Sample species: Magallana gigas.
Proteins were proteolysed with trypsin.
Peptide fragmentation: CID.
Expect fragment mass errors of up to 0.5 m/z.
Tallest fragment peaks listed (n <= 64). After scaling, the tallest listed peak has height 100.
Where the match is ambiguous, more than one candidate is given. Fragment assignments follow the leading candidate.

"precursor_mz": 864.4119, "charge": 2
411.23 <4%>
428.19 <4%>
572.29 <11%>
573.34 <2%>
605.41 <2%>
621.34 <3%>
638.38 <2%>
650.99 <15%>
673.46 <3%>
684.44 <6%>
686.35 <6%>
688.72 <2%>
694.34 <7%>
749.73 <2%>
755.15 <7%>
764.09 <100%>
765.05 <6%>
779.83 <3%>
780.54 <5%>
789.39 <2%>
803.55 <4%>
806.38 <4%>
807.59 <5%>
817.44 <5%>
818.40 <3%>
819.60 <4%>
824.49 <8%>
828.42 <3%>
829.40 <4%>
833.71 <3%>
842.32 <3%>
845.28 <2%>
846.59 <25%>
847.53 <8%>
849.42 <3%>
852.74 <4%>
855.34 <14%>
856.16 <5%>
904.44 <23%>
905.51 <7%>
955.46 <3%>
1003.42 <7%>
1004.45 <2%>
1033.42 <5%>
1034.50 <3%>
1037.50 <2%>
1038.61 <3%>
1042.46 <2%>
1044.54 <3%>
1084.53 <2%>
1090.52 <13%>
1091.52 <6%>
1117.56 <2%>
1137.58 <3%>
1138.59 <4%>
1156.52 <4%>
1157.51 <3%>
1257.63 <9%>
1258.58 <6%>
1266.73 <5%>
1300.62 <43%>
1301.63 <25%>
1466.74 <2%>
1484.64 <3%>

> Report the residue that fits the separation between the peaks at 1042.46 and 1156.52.
Peak-to-peak difference 114.06; matches asparagine (N), residue mass 114.04.

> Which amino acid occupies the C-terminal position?
K, that is, lysine.

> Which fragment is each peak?
572.29 = y5 | 686.35 = y6 +N | 817.44 = y7 +M | 904.44 = y8 +S | 1003.42 = y9 +V | 1090.52 = y10 +S | 1300.62 = y12 +PI | 650.99 = y12++ | 764.09 = y14++ +PE | 428.19 = b4 | 638.38 = b6 +PI | 824.49 = b8 +SV | 1042.46 = b10 +SM | 1156.52 = b11 +N | 411.23 = b4-NH3 | 621.34 = b6-NH3 | 806.38 = b8-H2O | 1138.59 = b11-H2O | 855.34 = parent-H2O++ | 573.34 = y5 iso1 | 818.40 = y7 iso1 | 905.51 = y8 iso1 | 1004.45 = y9 iso1 | 1091.52 = y10 iso1 | 1157.51 = b11 iso1 | 1301.63 = y12 iso1

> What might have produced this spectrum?
SNPEPISVSMNPDNVK (very likely, 90%)

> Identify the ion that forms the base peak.
For m/z 764.09, the assignment is y14++: the last 14 residues (PEPISVSMNPDNVK), charge 2+.